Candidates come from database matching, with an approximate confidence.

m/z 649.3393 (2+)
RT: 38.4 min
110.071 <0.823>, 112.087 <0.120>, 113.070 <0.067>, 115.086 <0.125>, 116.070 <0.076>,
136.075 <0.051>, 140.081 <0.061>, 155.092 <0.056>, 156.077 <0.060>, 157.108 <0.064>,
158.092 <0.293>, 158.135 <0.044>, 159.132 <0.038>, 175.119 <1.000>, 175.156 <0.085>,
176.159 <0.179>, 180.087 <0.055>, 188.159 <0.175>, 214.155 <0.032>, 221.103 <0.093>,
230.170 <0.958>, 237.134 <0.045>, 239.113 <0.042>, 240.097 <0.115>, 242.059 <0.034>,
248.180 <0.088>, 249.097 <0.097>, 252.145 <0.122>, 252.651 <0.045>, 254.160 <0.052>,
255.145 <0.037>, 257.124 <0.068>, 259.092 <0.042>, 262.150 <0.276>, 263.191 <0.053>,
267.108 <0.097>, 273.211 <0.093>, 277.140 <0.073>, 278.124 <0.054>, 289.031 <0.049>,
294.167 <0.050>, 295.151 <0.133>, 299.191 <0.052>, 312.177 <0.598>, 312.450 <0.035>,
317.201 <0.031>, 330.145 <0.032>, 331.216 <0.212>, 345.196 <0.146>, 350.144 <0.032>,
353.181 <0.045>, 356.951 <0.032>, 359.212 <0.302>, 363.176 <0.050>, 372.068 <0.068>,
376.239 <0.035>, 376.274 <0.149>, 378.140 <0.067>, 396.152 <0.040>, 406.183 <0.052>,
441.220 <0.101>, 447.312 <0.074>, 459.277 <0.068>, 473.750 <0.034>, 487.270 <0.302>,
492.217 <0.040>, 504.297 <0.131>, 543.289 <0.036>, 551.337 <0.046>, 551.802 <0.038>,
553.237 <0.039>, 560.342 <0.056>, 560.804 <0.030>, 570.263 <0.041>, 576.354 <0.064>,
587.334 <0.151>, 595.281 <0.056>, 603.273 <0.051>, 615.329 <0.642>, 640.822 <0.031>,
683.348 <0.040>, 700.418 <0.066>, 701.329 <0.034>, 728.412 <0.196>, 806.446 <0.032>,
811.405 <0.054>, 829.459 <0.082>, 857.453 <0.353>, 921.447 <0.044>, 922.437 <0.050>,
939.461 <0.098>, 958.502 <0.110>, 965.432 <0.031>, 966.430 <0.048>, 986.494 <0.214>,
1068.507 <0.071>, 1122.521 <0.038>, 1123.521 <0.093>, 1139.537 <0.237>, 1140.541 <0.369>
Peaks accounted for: {"y1": 175.119, "y2": 312.177, "y3": 441.220, "y4": 570.263, "y5": 683.348, "y6": 811.405, "y7": 939.461, "b1": 359.212, "b2": 487.270, "b3": 615.329, "b4": 728.412, "b5": 857.453, "b6": 986.494, "y1-H2O": 157.108, "y1-NH3": 158.092, "y2-H2O": 294.167, "y2-NH3": 295.151, "y4-NH3": 553.237, "y7-H2O": 921.447, "y7-NH3": 922.437, "a1": 331.216, "a2": 459.277, "a3": 587.334, "a4": 700.418, "a5": 829.459, "a6": 958.502, "prec-NH3^2": 640.822, "internal-EH-CO": 239.113, "internal-EH-H2O": 249.097, "internal-QQ": 257.124, "internal-EE": 259.092, "internal-EH": 267.108, "internal-EEH-H2O": 378.140, "internal-EEH": 396.152, "imm. H": 110.071, "imm. R-NH3": 112.087, "tag ion": 230.170}
Peptide candidates: {"(+229.16)-EQQIEEHR": "99%"}
Mods: a TMT 6/10/11-plex tag on the N-terminus
Precursor mass error: +1.2 ppm
Protein match: Drebrin (DBN1, Q16643)
Residues: 229-236
Taxon: Homo sapiens

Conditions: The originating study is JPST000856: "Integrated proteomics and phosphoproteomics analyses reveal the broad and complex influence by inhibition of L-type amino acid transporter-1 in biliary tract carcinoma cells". The sample comes from Homo sapiens. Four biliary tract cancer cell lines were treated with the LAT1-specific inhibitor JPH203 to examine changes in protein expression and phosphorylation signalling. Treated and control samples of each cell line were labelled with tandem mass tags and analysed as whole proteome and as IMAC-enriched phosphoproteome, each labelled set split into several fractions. Recorded for this sample: strain: KKU-213; material: biliary tract cancer cells; extract: whole proteome. The proteins underwent trypsin digestion. Data were collected on Q Exactive.